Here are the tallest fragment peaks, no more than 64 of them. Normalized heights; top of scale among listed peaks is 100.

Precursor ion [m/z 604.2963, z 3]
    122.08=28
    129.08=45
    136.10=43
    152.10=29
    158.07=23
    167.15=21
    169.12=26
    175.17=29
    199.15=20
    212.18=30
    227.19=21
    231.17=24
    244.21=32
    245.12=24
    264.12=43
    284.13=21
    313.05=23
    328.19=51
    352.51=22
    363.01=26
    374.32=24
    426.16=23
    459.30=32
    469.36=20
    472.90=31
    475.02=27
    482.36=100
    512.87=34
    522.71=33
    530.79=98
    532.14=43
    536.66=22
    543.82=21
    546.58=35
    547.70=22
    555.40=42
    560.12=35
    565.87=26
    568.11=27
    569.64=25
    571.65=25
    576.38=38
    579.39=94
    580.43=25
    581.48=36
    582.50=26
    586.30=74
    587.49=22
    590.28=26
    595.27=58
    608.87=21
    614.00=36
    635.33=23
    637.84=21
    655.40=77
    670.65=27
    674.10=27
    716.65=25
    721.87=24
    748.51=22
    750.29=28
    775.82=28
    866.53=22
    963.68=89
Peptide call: EDEIS[+79.9663]PPPPNPVVKGR, 0.99
PTMs: phosphorylation on S5 | Protein match: cAMP-dependent protein kinase type I-alpha regulatory subunit (PRKAR1A, P10644) | Residues: 79-94 | Neutral mass: 1809.867 Da | Residues the ladder does not order: E1-E3, I4-P6, P9-N10, P11-V12, V13-G15
Peak annotations:
y1	175.17
y4	459.30
y6	655.40
y8	866.53
y9	963.68
y9++	482.36
y10++	530.79
b3	374.32
y1-NH3	158.07
y12-H3PO4++	614.00
y13-H3PO4++	670.65
b7-H3PO4	750.29
b9-H2O++	512.87
p-H3PO4+++	571.65

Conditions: The biological material was derived from Homo sapiens. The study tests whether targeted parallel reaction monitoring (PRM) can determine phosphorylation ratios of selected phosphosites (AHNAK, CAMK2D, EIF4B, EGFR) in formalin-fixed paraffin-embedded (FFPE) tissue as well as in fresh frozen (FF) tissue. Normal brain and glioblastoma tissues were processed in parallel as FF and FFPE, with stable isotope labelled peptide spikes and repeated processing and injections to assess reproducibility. MS used: Orbitrap Fusion Lumos. Fragment masses are of low resolution, good to about 0.5 m/z.